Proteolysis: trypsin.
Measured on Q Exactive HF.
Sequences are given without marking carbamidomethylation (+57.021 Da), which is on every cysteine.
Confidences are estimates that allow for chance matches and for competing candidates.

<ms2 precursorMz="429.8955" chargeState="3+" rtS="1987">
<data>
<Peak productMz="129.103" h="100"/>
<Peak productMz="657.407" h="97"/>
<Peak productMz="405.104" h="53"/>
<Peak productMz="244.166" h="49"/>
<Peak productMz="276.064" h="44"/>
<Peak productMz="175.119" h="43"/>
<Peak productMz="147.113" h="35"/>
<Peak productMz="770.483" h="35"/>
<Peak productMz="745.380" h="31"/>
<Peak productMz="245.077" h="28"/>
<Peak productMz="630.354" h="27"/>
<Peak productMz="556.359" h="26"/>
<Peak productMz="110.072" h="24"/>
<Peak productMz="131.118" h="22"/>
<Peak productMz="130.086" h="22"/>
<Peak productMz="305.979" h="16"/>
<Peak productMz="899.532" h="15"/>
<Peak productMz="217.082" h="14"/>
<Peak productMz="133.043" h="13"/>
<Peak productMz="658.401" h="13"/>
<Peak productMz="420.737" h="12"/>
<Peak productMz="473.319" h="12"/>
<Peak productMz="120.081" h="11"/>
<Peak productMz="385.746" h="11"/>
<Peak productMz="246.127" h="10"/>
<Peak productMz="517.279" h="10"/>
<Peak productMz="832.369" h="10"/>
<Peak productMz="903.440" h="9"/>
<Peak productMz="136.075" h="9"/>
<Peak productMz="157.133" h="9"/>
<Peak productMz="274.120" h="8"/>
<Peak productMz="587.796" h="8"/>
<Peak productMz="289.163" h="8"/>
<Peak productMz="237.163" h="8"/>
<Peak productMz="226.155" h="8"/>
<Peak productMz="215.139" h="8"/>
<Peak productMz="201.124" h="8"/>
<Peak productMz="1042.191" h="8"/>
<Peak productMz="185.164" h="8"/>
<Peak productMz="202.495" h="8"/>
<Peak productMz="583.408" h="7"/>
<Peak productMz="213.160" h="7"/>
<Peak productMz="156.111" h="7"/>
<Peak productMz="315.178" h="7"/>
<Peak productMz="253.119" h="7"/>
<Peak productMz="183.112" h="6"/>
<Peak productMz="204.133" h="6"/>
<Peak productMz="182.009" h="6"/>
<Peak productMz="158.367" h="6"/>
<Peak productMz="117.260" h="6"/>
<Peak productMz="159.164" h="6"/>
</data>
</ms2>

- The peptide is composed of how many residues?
  A total of 11 residues.

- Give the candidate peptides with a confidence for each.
  ICDEITGRVPK
Chance of being right: 0.99
Close rivals: none in contention

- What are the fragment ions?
    147.113 y1
  244.166 y2
  556.359 y5
  657.407 y6
  770.483 y7
  385.746 y7(2+)
  899.532 y8
  587.796 y10(2+)
  274.120 b2
  129.103 y1-18
  130.086 y1-17
  226.155 y2-18
  246.127 a2
  315.178 int. TGR
  133.043 immonium C(cam)

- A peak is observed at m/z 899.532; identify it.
  m/z 899.532: y8, the last 8 residues (EITGRVPK), charge 1+.

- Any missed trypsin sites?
  Count: 1. Location: after R8.

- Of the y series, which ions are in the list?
  y1, y2, y5, y6, y7, y8 and y10.